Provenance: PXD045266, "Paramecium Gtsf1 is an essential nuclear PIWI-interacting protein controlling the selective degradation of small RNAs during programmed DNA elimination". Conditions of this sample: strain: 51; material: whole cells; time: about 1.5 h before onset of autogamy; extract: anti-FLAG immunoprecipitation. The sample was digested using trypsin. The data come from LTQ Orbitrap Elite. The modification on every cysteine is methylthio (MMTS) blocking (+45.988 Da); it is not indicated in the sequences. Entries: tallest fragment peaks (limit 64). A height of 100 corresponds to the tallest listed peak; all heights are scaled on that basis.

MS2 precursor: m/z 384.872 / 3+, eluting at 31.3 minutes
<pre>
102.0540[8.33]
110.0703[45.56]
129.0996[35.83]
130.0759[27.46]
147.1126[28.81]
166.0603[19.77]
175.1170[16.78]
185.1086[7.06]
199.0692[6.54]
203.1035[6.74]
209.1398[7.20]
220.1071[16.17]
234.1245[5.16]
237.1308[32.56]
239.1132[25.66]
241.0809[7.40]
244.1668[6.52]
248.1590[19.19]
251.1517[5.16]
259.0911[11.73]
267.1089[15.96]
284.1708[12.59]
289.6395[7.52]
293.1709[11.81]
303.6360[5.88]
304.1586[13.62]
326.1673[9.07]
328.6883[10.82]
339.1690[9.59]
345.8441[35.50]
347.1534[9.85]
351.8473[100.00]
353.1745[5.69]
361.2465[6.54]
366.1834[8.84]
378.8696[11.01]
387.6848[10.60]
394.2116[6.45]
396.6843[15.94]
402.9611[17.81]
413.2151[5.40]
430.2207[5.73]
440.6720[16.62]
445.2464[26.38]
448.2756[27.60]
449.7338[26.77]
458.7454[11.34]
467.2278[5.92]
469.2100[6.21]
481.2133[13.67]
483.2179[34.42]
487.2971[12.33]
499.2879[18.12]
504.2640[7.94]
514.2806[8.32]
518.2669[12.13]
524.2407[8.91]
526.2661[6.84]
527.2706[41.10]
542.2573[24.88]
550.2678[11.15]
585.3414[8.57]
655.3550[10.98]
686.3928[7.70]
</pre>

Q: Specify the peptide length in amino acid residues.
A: Residues: 10.

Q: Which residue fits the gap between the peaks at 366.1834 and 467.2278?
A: The match is threonine (T): gap 101.0444, residue mass 101.0477.

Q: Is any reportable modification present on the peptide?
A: No.

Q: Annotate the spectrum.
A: y1 +K (147.1126) | y2 +T (248.1590) | y3 +L (361.2465) | y4 +S (448.2756) | y5 +H (585.3414) | y5++ (293.1709) | y6 +T (686.3928) | y7++ +T (394.2116) | y8++ +E (458.7454) | y9++ +H (527.2706) | y9+++ (351.8473) | b2 +VH (237.1308) | b3 +E (366.1834) | b4 +T (467.2278) | b6++ +TH (353.1745) | b7++ +S (396.6843) | y5-H2O++ (284.1708) | y8-H2O++ (449.7338) | y9-H2O++ (518.2669) | b5-H2O (550.2678) | b7-H2O++ (387.6848) | a2 (209.1398) | precursor-H2O+++ (378.8696) | Imm-E (102.0540) | Imm-H (110.0703)

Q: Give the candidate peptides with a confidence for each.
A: VHETTHSLTK (prob. 99%)